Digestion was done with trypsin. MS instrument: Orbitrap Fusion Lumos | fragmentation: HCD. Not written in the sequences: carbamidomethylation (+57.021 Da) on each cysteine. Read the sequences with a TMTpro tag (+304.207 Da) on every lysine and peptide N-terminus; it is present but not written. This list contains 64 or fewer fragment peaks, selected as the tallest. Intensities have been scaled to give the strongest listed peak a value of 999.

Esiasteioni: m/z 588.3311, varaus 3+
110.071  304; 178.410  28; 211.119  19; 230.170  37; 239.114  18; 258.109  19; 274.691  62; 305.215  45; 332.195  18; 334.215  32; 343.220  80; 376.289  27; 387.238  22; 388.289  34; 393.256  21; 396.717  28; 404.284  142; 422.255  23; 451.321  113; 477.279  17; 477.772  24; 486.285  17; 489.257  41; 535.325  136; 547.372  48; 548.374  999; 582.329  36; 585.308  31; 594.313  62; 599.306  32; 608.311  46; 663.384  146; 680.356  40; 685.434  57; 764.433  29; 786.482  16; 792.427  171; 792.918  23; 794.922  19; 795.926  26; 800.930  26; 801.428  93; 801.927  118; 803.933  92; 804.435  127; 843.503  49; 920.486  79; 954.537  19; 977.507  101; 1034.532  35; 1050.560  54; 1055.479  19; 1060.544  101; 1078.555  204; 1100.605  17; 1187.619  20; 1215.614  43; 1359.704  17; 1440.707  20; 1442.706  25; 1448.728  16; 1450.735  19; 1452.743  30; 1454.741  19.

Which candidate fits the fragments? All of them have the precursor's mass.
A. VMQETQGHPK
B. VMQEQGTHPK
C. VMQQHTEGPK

Best fit: B

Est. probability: 0.99
Peak labels: 451.32 y1; 548.37 y2; 274.69 y2²⁺; 685.43 y3; 343.22 y3²⁺; 786.48 y4; 843.50 y5; 422.26 y5²⁺; 486.29 y6²⁺; 1100.61 y7; 1359.70 y9; 680.36 y9²⁺; 404.28 b1; 535.33 b2; 663.38 b3; 792.43 b4; 920.49 b5; 977.51 b6; 1078.56 b7; 1215.61 b8; 608.31 b8²⁺; 954.54 y6-NH3; 477.28 y6-H2O²⁺; 477.77 y6-NH3²⁺; 1060.54 b7-H2O; 599.31 b8-H2O²⁺; 376.29 a1; 764.43 a4; 1050.56 a7; 1187.62 a8; 582.33 precursor-H2O³⁺; 211.12 internal TH-CO; 239.11 internal TH; 258.11 internal QE; 110.07 immonium H; 305.22 intact tag